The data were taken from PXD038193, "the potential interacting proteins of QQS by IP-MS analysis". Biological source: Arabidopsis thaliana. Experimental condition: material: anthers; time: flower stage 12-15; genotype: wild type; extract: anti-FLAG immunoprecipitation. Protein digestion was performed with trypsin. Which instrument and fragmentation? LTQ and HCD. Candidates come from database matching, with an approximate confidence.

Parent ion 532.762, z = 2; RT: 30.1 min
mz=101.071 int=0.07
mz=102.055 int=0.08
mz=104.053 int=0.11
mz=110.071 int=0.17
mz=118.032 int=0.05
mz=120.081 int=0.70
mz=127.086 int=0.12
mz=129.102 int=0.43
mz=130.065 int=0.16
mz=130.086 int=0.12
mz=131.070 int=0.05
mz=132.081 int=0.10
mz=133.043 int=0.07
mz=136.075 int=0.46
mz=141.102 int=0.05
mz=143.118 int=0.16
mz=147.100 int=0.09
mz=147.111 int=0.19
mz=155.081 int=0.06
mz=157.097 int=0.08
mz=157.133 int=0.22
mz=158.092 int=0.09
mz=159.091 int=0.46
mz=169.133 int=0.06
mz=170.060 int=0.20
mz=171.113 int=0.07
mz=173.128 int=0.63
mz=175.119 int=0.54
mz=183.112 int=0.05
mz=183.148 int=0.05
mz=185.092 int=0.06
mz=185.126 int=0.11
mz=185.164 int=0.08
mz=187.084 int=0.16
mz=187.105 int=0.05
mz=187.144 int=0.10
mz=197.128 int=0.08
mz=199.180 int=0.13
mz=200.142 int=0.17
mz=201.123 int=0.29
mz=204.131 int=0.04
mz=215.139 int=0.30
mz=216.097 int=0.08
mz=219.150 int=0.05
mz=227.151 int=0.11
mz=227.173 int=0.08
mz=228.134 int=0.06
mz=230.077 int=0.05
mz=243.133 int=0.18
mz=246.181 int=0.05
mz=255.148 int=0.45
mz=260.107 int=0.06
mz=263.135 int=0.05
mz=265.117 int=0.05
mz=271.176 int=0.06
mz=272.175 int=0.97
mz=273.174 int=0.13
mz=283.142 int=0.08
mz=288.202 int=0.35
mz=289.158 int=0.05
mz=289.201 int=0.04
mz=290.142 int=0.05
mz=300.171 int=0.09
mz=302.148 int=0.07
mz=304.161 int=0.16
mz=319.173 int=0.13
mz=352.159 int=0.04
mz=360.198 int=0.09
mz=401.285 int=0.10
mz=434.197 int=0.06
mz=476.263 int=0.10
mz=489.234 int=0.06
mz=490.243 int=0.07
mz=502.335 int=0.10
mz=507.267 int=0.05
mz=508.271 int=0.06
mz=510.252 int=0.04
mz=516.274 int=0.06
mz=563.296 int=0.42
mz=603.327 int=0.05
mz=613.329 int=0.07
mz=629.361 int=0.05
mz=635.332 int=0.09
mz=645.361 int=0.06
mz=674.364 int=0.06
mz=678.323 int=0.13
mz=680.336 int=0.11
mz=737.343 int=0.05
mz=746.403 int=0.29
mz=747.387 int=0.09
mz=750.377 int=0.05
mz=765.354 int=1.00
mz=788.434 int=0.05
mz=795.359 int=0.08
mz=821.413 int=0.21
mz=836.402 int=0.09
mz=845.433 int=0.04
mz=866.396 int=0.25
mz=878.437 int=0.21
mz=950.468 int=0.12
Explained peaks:
mz,ion
175.12,y1
288.20,y2
476.26,y4
563.30,y5
678.32,y6
765.35,y7
878.44,y8
300.17,b2
158.09,y1-NH3
271.18,y2-NH3
272.18,a2
104.05,M immonium
159.09,W immonium
Sequence: WISDSGMLR (0.99)
Modifications: none | Chemical formula: C46H73N13O14S | Share of listed intensity explained: 30% | Bonds covered: 7 of 8 | Measured neutral mass: 1063.509 Da | Order not fixed by the main ion series: G6-M7